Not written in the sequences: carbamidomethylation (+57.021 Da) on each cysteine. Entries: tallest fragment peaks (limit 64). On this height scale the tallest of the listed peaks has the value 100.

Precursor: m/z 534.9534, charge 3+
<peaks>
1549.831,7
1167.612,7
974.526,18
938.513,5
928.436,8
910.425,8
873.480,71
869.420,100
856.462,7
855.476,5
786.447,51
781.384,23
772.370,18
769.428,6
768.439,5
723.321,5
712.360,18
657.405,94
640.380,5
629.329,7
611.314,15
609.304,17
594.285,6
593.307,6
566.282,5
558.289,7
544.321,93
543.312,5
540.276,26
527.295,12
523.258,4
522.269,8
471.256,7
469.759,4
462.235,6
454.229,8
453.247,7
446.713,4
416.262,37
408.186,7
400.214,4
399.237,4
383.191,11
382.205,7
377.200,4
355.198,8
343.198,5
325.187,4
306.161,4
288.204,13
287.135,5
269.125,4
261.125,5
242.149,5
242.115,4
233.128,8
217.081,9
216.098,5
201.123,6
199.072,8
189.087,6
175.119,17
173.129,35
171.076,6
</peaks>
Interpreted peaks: 175.119 y1 +R, 288.204 y2 +L, 416.262 y3 +Q, 544.321 y4 +Q, 657.405 y5 +L, 786.447 y6 +E, 873.480 y7 +S, 974.526 y8 +T, 216.098 b2 +QS, 287.135 b3 +A, 471.256 b5 +LA, 558.289 b6 +S, 629.329 b7 +A, 399.237 y3-NH3, 527.295 y4-NH3, 640.380 y5-NH3, 768.439 y6-H2O, 769.428 y6-NH3, 855.476 y7-H2O, 199.072 b2-NH3, 269.125 b3-H2O, 382.205 b4-H2O, 383.191 b4-NH3, 453.247 b5-H2O, 454.229 b5-NH3, 540.276 b6-H2O, 611.314 b7-H2O, 712.360 b8-H2O, 928.436 b10-H2O, 171.076 TS-H2O internal, 189.087 TS internal, 217.081 SE internal, 242.149 LQ internal, 343.198 SALA internal
Shortlist:
1) QSALASATSELQQLR | 99%
PTMs: none
Formula: C66H115N21O25
Explained intensity: 65%
Backbone bonds with an ion: 12 of 14
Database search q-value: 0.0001

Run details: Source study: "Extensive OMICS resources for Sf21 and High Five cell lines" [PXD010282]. Species in the dataset: Spodoptera frugiperda and Trichoplusia ni. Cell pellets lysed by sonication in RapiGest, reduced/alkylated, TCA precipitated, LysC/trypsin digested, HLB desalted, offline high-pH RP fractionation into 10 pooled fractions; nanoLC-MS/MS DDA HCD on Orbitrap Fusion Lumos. Sample conditions: strain: High Five; material: cells; extract: tryptic peptides, high pH reversed-phase prefractionated; method: MaxQuant Andromeda peak list, HCD FTMS. Digest: trypsin. Fragment peaks have been charge-reduced to 1+ wherever their charge could be determined.